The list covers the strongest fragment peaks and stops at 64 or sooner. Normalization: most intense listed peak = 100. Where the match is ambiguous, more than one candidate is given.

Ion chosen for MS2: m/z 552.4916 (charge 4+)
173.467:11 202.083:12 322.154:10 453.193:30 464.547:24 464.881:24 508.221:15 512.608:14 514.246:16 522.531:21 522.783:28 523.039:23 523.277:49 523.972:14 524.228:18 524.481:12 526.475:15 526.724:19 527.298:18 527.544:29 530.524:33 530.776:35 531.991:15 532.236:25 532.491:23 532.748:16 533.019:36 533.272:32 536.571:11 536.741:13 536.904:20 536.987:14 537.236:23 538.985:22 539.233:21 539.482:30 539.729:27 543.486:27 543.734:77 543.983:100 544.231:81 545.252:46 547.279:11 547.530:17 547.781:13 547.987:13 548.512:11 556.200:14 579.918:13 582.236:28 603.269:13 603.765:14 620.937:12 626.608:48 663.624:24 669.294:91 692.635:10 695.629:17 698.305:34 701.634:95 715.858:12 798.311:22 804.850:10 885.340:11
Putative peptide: NSQEDLQDRHVSSEEMM[+15.9949]R (confidence 0.90) / NSQEDLQDRHVSSEEM[+15.9949]MR (confidence 0.10)
The fragments leave the site open.
Calculated mass: 2205.9379 Da | Observed mass: 2205.937 Da
Fragment assignments (first sequence): 322.15 y2; 453.19 y3; 582.24 y4; 798.31 y6; 885.34 y7; 545.25 y13(3+); 626.61 y15(3+); 669.29 y16(3+); 698.31 y17(3+); 202.08 b2; 556.20 b5-H2O; 603.27 b10-H2O(2+); 603.77 b10-NH3(2+); 804.85 b14-NH3(2+); 547.99 p-H2O(4+)

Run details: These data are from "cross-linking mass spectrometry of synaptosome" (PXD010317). Sampled organism(s): Mus musculus. Experimental condition: run type: fraction series; strain: C57BL/6; material: hippocampus; extract: synaptosome fraction; treatment: DSSO cross-linking; fraction: SCX fraction 18. Proteins were cut into peptides with trypsin. The mass spectrometer used was LTQ Orbitrap Elite, with CID as the fragmentation method.